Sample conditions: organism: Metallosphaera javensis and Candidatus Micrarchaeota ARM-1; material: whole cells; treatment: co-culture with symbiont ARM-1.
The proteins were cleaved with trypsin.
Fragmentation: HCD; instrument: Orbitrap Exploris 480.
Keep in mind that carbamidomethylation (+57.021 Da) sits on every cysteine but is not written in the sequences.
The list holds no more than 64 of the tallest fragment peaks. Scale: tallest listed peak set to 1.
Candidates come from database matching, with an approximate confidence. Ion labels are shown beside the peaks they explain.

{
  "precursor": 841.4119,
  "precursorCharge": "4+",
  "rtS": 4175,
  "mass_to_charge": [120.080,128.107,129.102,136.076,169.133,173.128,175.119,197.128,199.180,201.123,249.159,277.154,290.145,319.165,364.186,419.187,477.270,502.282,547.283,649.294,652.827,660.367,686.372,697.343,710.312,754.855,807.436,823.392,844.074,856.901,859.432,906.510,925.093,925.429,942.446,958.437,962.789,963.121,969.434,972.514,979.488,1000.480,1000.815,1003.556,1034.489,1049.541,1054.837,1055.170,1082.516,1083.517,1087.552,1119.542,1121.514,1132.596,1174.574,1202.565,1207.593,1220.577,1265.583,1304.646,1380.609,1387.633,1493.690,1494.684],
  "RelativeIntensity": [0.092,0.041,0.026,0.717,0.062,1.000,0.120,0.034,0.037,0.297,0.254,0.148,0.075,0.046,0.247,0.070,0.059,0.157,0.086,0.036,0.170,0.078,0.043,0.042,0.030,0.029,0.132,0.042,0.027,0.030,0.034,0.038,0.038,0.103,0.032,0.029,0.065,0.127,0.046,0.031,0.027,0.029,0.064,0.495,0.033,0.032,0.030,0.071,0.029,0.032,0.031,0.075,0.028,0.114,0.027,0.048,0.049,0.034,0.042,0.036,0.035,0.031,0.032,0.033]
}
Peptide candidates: unidentified